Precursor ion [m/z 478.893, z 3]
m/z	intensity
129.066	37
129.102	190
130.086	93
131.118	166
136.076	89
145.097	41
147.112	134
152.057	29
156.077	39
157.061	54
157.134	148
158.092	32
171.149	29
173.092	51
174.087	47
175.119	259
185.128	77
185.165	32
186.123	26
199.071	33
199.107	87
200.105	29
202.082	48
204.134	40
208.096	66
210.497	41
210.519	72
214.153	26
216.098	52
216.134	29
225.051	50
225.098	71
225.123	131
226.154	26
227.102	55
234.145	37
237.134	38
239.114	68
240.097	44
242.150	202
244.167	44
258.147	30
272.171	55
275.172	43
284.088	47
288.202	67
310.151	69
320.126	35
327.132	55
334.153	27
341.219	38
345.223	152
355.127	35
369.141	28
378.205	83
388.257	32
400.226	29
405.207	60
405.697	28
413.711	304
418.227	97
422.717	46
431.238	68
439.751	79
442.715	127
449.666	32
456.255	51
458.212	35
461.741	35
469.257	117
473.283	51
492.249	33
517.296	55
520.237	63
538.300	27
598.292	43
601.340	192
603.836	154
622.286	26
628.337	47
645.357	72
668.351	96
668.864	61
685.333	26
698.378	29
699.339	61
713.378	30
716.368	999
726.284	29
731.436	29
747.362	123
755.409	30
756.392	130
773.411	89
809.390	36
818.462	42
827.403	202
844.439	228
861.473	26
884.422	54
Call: NSSYVHGGLDSNGK
ID confidence: 0.90
Modified residues: none
Molecular formula: C59H91N19O23
Matched intensity: 14%
Bond coverage: 8 of 13
Protein match: Ras GTPase-activating protein-binding protein 1 (G3BP1, Q13283)
Taxon: Homo sapiens
Neutral mass: 1433.657 Da
Annotation: y1-H2O (129.102) | y1-NH3 (130.086) | imm Y (136.076) | y1 (147.112) | a2 (174.087) | y2-H2O (186.123) | b2 (202.082) | y2 (204.134) | y4 (405.207) | y9++ (442.715) | y10++ (492.249) | y5 (520.237) | y8 (747.362) | y9 (884.422)

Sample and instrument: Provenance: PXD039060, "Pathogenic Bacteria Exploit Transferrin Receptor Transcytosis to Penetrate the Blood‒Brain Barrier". The sample is from Homo sapiens. Sample conditions: strain: HBMEC (human brain microvascular endothelial cells). The peptides come from proteins digested with trypsin. Fragmentation was carried out by HCD, with Q Exactive HF as the instrument.